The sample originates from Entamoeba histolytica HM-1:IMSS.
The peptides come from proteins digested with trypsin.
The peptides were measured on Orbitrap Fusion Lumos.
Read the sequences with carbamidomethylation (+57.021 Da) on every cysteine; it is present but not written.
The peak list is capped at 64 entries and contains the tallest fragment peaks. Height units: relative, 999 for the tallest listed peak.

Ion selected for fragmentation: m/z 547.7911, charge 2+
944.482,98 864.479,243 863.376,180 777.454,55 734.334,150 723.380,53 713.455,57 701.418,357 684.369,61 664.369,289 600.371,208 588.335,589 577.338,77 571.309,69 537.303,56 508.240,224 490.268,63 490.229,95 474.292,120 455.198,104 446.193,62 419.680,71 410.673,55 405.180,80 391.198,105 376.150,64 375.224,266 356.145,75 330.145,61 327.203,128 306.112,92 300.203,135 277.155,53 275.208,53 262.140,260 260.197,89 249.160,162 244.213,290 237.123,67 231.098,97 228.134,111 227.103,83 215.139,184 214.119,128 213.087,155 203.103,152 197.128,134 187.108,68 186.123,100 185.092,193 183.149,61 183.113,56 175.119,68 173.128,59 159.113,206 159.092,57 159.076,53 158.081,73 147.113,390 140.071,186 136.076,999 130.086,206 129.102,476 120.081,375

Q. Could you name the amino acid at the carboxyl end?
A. K (lysine).

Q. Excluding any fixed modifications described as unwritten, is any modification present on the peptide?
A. Nope.

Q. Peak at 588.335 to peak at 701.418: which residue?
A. The gap is 113.083, which matches leucine or isoleucine (L/I), residue mass 113.084.

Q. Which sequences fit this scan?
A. ETYINVLDK [confident, 99%]

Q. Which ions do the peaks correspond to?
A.
* 129.102 = y1-18
* 130.086 = y1-17
* 136.076 = imm. Y
* 147.113 = y1
* 203.103 = a2
* 213.087 = b2-18
* 231.098 = b2
* 262.140 = y2
* 327.203 = INV internal
* 375.224 = y3
* 376.150 = b3-18
* 391.198 = YIN internal
* 474.292 = y4
* 490.268 = YINV internal
* 571.309 = y5-17
* 588.335 = y5
* 701.418 = y6
* 864.479 = y7

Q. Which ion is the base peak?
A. The peak at m/z 136.076 comes from imm. Y, that is, the immonium ion of tyrosine.

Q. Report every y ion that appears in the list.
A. y1, y2, y3, y4, y5, y6 and y7.

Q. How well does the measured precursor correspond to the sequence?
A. Theory gives m/z 547.7900; the error is then +1.9 ppm.